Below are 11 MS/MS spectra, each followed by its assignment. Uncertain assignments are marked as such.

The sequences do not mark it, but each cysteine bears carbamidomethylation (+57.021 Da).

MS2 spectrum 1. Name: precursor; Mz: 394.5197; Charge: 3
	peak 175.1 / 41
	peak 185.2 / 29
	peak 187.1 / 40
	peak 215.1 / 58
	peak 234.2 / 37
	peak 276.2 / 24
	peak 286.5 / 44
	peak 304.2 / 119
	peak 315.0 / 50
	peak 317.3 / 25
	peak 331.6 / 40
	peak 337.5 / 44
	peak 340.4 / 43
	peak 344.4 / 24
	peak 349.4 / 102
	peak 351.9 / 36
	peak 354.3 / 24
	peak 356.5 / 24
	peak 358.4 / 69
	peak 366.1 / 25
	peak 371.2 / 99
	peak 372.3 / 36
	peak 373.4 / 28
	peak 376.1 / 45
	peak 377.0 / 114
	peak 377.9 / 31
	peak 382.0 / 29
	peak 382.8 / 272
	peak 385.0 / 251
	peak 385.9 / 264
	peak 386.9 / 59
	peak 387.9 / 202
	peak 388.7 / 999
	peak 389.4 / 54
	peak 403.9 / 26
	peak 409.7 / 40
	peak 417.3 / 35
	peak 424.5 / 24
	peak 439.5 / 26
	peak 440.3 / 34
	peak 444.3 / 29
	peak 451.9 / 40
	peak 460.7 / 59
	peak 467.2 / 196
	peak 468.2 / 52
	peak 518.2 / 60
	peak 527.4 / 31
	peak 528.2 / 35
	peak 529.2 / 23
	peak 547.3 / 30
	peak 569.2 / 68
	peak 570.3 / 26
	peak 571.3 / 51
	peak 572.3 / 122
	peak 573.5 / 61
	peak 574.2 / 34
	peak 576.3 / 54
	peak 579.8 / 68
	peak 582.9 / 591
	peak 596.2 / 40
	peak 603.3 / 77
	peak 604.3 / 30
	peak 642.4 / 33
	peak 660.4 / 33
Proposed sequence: QKAEEEYER (tentative)
Observed mass: 1180.537 Da
Annotated peaks: 175.1: y1, 304.2: y2, 349.4: b6-H2O^2+, 388.7: p-H2O^3+, 467.2: y3, 468.2: y3 isotope, 596.2: y4

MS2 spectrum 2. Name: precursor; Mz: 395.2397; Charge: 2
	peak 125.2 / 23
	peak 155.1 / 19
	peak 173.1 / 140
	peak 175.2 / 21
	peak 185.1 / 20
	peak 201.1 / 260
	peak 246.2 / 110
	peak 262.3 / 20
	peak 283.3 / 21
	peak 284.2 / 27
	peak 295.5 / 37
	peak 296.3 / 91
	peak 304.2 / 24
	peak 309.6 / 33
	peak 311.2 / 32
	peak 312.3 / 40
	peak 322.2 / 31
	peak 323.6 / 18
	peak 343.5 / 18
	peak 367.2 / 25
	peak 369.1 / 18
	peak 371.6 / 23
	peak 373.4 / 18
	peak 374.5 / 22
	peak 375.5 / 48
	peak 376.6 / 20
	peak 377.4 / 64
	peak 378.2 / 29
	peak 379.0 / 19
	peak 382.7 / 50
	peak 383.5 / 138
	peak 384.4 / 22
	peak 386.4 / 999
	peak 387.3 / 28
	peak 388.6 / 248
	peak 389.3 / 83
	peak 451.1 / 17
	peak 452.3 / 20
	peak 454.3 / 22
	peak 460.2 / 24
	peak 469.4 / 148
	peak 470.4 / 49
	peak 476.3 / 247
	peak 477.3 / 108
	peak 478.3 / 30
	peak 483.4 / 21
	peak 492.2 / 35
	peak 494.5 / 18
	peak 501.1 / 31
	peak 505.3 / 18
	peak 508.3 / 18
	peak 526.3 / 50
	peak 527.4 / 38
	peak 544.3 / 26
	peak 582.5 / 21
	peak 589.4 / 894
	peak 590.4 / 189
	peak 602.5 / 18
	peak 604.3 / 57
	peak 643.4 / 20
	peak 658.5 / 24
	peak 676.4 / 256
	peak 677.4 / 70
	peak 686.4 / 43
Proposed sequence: LSLTEVK (good)
Mods: none
Formula: C35H64N8O12
Calculated monoisotopic mass: 788.4644 Da
Bonds covered: 5 of 6
Observed mass: 788.465 Da
Annotated peaks: 173.1: a2, 201.1: b2, 246.2: y2, 296.3: b3-H2O, 386.4: p-H2O^2+, 476.3: y4, 477.3: y4 isotope, 526.3: b5-H2O, 544.3: b5, 589.4: y5, 590.4: y5 isotope, 643.4: b6, 658.5: y6-H2O, 676.4: y6, 677.4: y6 isotope

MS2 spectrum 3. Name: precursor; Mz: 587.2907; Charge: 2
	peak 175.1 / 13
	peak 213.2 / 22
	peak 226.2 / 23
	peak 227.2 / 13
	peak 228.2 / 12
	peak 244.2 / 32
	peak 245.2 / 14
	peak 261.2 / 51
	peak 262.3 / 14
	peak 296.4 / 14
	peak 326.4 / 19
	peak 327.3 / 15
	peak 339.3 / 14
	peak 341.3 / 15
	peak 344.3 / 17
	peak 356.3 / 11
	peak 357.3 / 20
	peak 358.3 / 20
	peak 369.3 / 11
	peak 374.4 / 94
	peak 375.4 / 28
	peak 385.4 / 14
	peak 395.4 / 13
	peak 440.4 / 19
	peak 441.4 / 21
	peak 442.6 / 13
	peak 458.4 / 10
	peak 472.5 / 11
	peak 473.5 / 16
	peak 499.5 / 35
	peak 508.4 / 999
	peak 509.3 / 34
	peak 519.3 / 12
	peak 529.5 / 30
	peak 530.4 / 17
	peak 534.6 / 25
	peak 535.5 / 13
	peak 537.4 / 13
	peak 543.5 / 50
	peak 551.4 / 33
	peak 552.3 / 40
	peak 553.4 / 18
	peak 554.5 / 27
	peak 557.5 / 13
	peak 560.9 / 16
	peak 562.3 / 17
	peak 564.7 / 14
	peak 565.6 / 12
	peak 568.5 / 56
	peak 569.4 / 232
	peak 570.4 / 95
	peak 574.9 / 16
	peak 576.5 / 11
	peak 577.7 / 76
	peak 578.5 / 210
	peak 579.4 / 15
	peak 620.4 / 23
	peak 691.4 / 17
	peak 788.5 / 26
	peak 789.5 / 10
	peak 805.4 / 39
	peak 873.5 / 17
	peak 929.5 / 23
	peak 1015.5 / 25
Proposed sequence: unknown
Observed mass: 1172.567 Da

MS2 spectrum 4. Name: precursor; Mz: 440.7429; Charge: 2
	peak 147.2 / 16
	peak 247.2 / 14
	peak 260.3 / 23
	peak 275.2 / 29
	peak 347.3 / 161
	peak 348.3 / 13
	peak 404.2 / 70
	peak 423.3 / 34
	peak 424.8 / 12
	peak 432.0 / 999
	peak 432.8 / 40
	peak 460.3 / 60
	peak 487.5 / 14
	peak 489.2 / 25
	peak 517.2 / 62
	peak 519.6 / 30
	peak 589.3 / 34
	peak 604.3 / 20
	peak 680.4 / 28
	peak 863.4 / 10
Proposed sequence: QYELSLK (good)
Mods: none
Formula: C40H65N9O13
Calculated monoisotopic mass: 879.4702 Da
Bonds covered: 5 of 6
Protein match: Uncharacterized protein (A0A8W8IGH8)
Observed mass: 879.471 Da
Annotated peaks: 147.2: y1, 260.3: y2, 275.2: b2-NH3, 347.3: y3, 404.2: b3-NH3, 432.0: p-H2O^2+, 460.3: y4, 517.2: b4-NH3, 589.3: y5, 604.3: b5-NH3

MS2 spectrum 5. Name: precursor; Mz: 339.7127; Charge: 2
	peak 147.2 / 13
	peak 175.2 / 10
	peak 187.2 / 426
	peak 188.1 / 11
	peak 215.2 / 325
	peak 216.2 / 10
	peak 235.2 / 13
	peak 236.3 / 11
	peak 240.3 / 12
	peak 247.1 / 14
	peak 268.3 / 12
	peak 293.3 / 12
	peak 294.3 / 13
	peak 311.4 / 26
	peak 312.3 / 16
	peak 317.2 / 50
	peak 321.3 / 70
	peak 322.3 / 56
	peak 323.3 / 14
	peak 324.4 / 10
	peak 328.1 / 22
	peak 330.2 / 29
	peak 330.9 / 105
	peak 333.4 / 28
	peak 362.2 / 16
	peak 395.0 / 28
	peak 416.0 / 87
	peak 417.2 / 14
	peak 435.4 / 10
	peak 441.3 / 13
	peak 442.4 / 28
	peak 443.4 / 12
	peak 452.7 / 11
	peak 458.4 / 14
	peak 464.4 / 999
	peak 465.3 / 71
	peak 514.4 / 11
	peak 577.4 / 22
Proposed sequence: unassigned
Observed mass: 677.411 Da

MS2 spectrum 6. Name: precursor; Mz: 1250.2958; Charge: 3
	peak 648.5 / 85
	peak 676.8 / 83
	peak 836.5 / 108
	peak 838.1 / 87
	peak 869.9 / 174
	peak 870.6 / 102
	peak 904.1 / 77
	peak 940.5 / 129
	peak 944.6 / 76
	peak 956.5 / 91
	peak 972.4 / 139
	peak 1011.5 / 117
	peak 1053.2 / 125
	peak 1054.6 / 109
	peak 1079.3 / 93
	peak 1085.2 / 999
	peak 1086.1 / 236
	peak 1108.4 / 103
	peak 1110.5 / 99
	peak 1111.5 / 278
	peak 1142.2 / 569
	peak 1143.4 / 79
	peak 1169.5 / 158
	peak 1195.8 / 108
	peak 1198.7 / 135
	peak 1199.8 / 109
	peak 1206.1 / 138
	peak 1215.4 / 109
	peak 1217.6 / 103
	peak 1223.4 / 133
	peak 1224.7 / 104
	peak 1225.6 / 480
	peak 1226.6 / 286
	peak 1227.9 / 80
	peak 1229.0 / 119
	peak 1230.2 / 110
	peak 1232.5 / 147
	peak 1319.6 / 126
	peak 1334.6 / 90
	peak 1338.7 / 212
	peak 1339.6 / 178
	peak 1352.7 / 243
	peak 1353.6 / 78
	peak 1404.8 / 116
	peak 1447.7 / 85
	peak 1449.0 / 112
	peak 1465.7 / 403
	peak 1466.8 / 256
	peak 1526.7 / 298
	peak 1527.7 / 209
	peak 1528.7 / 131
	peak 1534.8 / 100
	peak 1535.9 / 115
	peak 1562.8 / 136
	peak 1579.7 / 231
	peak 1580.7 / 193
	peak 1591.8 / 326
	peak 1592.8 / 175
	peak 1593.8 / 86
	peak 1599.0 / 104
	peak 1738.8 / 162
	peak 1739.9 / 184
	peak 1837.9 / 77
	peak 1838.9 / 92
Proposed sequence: not identified
Observed mass: 3747.866 Da

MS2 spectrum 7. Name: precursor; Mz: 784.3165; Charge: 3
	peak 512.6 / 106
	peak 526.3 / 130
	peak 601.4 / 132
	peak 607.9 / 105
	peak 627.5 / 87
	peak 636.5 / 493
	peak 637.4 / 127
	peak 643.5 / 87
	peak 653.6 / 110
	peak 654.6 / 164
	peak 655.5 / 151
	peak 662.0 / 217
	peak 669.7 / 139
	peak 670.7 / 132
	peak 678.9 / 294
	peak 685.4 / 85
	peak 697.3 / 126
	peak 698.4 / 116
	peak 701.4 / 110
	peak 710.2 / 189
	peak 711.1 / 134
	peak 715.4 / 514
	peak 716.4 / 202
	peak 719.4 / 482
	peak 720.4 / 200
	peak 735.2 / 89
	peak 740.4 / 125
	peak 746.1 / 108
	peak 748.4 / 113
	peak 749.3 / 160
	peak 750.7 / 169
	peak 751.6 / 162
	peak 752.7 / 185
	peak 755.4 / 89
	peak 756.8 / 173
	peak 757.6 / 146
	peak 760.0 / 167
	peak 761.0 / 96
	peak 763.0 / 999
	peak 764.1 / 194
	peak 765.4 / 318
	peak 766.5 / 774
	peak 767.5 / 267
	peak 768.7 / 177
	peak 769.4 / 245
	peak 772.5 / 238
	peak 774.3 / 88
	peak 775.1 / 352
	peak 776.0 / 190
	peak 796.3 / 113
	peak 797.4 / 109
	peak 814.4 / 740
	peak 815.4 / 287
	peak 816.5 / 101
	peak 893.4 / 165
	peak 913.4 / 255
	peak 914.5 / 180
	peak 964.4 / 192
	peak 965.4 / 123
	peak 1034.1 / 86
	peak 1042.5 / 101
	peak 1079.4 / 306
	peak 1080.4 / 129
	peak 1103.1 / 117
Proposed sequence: unassigned
Observed mass: 2349.928 Da

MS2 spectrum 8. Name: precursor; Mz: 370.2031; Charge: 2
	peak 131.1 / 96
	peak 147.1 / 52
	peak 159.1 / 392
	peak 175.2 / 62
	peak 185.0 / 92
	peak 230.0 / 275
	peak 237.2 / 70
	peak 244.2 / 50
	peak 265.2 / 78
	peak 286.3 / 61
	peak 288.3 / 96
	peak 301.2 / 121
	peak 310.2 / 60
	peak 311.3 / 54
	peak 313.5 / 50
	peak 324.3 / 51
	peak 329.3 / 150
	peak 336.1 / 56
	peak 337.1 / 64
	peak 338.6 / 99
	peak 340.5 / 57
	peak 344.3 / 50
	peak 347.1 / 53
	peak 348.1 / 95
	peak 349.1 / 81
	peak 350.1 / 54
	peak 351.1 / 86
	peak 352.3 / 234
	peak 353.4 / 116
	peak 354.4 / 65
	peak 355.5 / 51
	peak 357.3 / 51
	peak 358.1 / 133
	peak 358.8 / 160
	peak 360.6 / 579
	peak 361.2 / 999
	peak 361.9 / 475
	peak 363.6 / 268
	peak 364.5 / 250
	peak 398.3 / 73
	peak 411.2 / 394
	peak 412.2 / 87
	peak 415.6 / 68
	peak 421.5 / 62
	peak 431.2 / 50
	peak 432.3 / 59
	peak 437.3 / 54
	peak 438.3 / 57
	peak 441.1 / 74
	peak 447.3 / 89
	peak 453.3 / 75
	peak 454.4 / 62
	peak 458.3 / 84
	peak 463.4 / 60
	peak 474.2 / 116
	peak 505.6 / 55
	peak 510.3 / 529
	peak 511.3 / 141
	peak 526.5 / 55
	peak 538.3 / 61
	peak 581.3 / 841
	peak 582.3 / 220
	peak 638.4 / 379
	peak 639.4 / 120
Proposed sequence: TGAVTYK (good)
Mods: none
Formula: C33H54N8O11
Calculated monoisotopic mass: 738.3912 Da
Bonds covered: 6 of 6
Observed mass: 738.392 Da
Annotated peaks: 131.1: a2, 147.1: y1, 159.1: b2, 230.0: b3, 310.2: y2, 329.3: b4, 361.2: p-H2O^2+, 411.2: y3, 510.3: y4, 511.3: y4 isotope, 581.3: y5, 582.3: y5 isotope, 638.4: y6, 639.4: y6 isotope

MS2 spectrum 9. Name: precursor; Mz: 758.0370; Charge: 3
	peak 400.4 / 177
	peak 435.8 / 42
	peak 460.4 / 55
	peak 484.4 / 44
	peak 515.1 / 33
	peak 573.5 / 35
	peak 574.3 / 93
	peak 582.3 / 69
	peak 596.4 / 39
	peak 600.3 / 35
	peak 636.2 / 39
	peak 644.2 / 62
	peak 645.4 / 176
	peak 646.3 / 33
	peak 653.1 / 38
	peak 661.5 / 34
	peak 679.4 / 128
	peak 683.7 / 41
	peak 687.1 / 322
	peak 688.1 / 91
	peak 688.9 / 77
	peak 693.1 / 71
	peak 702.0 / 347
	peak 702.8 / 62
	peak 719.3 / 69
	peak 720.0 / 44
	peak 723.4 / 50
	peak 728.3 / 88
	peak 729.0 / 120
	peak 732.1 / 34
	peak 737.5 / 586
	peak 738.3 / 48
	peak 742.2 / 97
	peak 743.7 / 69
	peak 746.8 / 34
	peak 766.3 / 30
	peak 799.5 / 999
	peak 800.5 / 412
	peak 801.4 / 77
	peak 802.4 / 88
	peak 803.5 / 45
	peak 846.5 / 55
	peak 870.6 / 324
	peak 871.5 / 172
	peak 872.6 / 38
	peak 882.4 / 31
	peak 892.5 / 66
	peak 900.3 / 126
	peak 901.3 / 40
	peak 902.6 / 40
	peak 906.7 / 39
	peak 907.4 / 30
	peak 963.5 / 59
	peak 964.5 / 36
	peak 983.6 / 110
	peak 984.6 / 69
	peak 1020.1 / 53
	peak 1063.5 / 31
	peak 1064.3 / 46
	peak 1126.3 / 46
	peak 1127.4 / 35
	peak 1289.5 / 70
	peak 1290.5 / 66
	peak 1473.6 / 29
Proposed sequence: unknown
Observed mass: 2271.089 Da

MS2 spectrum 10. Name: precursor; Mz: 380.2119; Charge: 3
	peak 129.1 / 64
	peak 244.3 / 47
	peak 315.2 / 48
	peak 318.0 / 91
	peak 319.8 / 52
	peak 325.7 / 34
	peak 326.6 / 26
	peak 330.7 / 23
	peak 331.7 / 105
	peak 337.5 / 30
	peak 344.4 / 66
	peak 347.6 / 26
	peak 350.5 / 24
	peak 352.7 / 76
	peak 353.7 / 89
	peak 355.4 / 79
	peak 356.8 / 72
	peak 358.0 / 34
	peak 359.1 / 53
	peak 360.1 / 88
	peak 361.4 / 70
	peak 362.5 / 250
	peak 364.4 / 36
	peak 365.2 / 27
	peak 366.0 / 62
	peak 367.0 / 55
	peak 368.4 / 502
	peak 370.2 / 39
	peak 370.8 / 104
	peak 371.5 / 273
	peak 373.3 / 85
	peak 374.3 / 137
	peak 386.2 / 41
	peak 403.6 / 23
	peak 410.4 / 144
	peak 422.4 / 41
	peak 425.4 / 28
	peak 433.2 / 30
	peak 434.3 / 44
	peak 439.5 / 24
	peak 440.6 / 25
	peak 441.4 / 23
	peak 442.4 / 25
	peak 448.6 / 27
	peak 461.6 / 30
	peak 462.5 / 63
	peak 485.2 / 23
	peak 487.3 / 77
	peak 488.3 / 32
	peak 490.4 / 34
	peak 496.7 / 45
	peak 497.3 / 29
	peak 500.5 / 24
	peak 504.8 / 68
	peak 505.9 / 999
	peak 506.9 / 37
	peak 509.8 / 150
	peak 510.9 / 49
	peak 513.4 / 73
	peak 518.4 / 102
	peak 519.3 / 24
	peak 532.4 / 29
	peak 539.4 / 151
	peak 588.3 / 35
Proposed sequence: GASVHVTTAAPK (good)
Mods: none
Formula: C49H83N15O16
Calculated monoisotopic mass: 1137.6142 Da
Bonds covered: 4 of 11
Observed mass: 1137.614 Da
Annotated peaks: 318.0: b7-H2O^2+, 368.4: b8-H2O^2+ or y4-H2O, 374.3: p-H2O^3+, 386.2: y4, 487.3: y5, 488.3: y5 isotope, 505.9: y10^2+, 588.3: y6

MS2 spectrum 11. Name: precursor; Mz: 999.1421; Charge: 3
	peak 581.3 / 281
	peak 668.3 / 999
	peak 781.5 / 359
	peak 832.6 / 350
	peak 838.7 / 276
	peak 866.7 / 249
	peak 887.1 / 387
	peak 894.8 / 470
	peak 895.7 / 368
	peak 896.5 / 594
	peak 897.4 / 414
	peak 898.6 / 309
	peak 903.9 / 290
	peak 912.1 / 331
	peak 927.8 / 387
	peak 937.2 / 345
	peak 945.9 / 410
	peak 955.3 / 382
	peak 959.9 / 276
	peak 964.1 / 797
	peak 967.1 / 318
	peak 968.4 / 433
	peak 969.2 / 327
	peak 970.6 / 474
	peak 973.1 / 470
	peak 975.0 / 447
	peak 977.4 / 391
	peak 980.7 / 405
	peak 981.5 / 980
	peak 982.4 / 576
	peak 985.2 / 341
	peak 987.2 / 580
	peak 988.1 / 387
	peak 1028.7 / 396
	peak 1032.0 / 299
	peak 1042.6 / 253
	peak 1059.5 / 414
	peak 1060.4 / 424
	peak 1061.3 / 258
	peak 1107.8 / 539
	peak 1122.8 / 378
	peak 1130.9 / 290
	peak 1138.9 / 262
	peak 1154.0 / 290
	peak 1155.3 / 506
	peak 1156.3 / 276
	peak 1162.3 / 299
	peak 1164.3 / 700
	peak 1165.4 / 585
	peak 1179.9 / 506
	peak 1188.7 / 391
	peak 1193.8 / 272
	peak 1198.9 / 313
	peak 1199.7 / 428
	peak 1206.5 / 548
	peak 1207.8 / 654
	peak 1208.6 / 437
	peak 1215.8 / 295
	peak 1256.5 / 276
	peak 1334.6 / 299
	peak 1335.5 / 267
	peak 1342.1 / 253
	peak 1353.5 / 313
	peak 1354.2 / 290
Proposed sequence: no peptide assigned
Observed mass: 2994.404 Da

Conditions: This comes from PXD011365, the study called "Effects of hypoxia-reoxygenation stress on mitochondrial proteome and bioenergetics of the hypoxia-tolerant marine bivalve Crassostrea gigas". Taxon: Magallana gigas. Enzyme: trypsin. The fragment scans are low resolution (about ±0.5 m/z).